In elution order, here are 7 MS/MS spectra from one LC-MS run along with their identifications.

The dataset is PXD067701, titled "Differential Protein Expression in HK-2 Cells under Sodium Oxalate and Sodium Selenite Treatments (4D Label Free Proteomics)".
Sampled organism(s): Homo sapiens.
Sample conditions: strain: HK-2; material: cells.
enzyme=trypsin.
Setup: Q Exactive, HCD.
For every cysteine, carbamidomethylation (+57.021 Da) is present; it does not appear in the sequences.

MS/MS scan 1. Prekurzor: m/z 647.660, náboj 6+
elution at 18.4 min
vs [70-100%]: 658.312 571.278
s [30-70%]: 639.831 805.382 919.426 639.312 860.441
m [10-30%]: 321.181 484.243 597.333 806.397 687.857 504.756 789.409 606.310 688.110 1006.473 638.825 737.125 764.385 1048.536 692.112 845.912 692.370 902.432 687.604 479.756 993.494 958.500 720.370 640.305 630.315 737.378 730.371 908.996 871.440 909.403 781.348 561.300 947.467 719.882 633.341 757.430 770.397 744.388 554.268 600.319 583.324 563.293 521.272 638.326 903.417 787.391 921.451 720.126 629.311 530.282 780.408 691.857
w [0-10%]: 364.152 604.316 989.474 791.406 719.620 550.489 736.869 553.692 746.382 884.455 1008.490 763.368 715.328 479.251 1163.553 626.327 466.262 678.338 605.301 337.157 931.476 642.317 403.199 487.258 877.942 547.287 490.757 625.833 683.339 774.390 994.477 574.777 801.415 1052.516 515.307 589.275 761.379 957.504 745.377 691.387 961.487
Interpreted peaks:
y3: 321.181
b3: 364.152
y7^2: 403.199
y4: 484.243
b9^2: 504.756
b10^2: 561.300
b16^3: 563.293
y5: 571.278
b5-NH3: 589.275
b17^3: 606.310
y6-H2O: 640.305
y6: 658.312
b21^3: 737.378
b14^2: 744.388
y7: 805.382
b8: 871.440
y8: 919.426
b18^2: 957.504
y9: 1006.473
b9: 1008.490
b20-NH3^2: 1048.536
Assignment: SFENKPPAHIAASHLSEPAKPAHSQNQSNFSSYSSK
Confidence: 90%
Molecular formula: C169H254N50O56
Intensity explained: 34%
Backbone bonds with an ion: 16 of 35

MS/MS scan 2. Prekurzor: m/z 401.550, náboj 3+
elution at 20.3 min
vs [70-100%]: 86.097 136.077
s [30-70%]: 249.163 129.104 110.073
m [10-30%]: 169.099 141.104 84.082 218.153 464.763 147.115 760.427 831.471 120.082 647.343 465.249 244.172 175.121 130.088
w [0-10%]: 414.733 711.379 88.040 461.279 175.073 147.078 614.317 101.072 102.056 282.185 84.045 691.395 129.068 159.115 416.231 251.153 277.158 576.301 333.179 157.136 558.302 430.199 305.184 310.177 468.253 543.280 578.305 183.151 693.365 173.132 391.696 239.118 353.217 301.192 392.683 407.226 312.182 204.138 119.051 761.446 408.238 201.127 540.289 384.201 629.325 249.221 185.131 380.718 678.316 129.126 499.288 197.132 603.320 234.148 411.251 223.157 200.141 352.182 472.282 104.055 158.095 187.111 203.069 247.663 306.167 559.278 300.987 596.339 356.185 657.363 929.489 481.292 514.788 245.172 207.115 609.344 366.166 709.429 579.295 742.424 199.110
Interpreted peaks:
imm(K-NH3): 84.082
imm(L/I): 86.097
imm(H): 110.073
y1-H2O: 129.104
y1-NH3: 130.088
a2: 147.078
y1: 147.115
b2: 175.073
y2: 234.148
y3: 305.184
y7^2: 414.733
y8^2: 465.249
y9^2: 514.788
y10^2: 558.302
y5: 578.305
y6: 691.395
y8: 929.489
Assignment: SSVTHLLCASK
Confidence: 99%
Molecular formula: C50H87N15O17S
Intensity explained: 34%
Backbone bonds with an ion: 9 of 10

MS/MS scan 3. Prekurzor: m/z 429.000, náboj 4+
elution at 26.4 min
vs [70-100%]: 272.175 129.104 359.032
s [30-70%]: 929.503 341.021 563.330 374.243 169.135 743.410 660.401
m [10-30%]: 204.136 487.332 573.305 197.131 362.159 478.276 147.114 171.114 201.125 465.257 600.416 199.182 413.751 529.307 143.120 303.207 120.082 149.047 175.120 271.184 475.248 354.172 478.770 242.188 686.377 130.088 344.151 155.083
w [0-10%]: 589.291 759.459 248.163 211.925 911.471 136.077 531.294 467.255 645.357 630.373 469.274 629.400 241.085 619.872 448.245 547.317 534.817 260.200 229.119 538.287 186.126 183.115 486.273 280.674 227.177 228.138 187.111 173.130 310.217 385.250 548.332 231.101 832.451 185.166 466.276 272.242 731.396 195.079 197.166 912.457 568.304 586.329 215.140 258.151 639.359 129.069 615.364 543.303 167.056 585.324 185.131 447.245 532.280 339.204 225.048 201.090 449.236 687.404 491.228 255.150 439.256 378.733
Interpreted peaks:
y1: 175.120
b4-H2O^2: 229.119
y4^2: 271.184
b3-H2O: 344.151
b3: 362.159
y3: 385.250
y7^2: 413.751
y8-H2O^2: 469.274
b4: 475.248
y8^2: 478.276
b10^2: 529.307
y9^2: 534.817
y10^2: 563.330
y11^2: 619.872
y5-NH3: 639.359
b6: 645.357
Assignment: SHHLLGLEAVDRPLR
Confidence: 90%
Molecular formula: C75H125N25O21
Intensity explained: 16%
Backbone bonds with an ion: 10 of 14
Further peaks fit a co-eluting peptide: ILKPTDENLLK [z=3] - y1 147.114, b2 227.177, y2 260.200, y4 487.332, y6 731.396, y7 832.451, y8 929.503

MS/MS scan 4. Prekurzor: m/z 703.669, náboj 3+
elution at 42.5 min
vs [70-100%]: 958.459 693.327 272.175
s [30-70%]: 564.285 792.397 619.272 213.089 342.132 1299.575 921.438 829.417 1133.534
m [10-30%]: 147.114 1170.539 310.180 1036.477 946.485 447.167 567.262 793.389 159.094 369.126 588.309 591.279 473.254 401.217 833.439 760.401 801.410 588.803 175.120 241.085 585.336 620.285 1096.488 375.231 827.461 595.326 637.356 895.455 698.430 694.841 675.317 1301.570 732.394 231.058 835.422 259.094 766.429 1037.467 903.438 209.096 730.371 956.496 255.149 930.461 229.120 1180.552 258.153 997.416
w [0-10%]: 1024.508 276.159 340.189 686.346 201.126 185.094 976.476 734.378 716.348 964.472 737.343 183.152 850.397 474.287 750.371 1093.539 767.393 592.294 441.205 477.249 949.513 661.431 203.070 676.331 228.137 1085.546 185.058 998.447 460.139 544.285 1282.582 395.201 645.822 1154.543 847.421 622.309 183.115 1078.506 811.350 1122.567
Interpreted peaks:
y1: 175.120
int PD-CO: 185.094
int EV-CO: 201.126
b2-H2O: 209.096
int PD: 213.089
int EV: 229.120
y2-NH3: 255.149
y2: 272.175
int PLE: 340.189
int EPD: 342.132
b3-H2O: 369.126
y3: 401.217
int PDEV: 441.205
int HPLE: 477.249
y4: 564.285
y9^2: 567.262
b5-H2O: 619.272
y5-H2O: 675.317
y5: 693.327
y6: 792.397
b7-H2O: 829.417
b7: 847.421
y7-H2O: 903.438
y7: 921.438
b8-H2O: 958.459
b8: 976.476
y8: 1036.477
y9: 1133.534
b10-H2O: 1170.539
b11-H2O: 1299.575
Assignment: EPCLHPLEPDEVEYEPR
Confidence: 99%
Molecular formula: C92H137N23O32S
Intensity explained: 52%
Backbone bonds with an ion: 10 of 16
Further peaks fit a co-eluting peptide: KVEEVLEEEEEEYVVEK [z=3] - y1 147.114, y2 276.159, b7 827.461, y7 895.455, b8 956.496, b9 1085.546, y10 1282.582

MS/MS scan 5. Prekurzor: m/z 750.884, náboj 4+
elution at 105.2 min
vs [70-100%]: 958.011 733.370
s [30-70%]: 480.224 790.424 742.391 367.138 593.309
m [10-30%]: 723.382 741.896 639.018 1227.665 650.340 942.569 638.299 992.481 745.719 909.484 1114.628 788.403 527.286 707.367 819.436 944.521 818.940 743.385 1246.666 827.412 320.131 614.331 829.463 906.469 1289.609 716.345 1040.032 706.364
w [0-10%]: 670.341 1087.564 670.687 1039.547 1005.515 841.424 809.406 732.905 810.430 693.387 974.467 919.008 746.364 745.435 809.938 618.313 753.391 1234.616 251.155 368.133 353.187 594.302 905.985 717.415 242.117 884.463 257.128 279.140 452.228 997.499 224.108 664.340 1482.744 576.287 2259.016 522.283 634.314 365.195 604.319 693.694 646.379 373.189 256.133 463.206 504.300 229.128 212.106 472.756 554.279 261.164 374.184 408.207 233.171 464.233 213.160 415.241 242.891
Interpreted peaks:
int PGS: 242.117
int PGT: 256.133
int PPGT: 353.187
y7^2: 415.241
y8-NH3^2: 464.233
y8^2: 472.756
y9^2: 522.283
y15^3: 527.286
y11^2: 614.331
y20^3: 670.341
b8: 707.367
y14-NH3^2: 733.370
y14^2: 741.896
y14^2 iso1: 742.391
parent-H2O^4: 746.364
y15^2: 790.424
y16-H2O^2: 809.938
y16-NH3^2: 810.430
y16^2: 818.940
y16^2 iso1: 819.436
y7: 829.463
y17^2: 884.463
y8: 944.521
b11-H2O: 974.467
b11: 992.481
y11: 1227.665
y14: 1482.744
Assignment: GFPGPPGPDGLPGSMGPPGTPSVDHGFLVTR
Confidence: 90%
Molecular formula: C135H202N36O40S
Intensity explained: 35%
Backbone bonds with an ion: 10 of 30

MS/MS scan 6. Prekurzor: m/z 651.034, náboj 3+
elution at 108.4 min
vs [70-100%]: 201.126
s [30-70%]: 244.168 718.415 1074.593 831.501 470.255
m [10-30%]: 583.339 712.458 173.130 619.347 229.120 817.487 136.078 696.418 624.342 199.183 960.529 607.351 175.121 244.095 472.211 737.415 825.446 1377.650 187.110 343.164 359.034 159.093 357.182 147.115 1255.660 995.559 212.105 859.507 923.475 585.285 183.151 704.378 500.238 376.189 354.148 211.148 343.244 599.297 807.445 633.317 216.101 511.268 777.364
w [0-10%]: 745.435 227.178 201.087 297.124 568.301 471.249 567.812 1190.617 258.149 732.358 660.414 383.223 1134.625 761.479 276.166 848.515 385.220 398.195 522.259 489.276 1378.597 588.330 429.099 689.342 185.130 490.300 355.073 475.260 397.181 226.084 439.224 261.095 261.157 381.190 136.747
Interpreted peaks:
y1: 175.121
a2: 199.183
b2: 227.178
y3: 383.223
y4: 470.255
y5: 583.339
y6: 696.418
b7: 761.479
y7-H2O: 807.445
b8: 848.515
y10: 1190.617
b11: 1255.660
Assignment: LLALHNVSFMELLSAHR
Confidence: 99%
Molecular formula: C88H143N25O23S
Intensity explained: 15%
Backbone bonds with an ion: 8 of 16

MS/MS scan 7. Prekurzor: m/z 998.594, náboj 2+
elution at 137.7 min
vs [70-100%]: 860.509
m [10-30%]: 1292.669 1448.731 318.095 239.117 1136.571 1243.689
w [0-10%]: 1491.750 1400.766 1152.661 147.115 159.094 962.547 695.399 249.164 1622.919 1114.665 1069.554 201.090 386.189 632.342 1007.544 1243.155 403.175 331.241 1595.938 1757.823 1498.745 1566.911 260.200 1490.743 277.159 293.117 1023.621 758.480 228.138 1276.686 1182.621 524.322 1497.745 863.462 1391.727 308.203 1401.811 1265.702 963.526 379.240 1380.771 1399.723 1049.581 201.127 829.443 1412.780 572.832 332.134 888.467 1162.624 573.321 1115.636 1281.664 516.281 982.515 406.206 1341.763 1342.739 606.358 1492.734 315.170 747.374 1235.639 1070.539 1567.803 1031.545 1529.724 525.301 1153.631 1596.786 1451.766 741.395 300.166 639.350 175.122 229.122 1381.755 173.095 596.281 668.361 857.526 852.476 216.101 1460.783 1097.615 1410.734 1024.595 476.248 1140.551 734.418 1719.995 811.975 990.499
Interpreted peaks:
y1: 147.115
a2: 249.164
y2: 260.200
b2: 277.159
int SIN: 315.170
y3: 331.241
y7: 758.480
y15^2: 811.975
y16^2: 860.509
y10-NH3: 1097.615
y10: 1114.665
y12: 1341.763
y15: 1622.919
y16: 1719.995
Assignment: LYPPLANIQEVSINIAIK
Confidence: 90%
Molecular formula: C93H154N22O26
Intensity explained: 26%
Backbone bonds with an ion: 8 of 17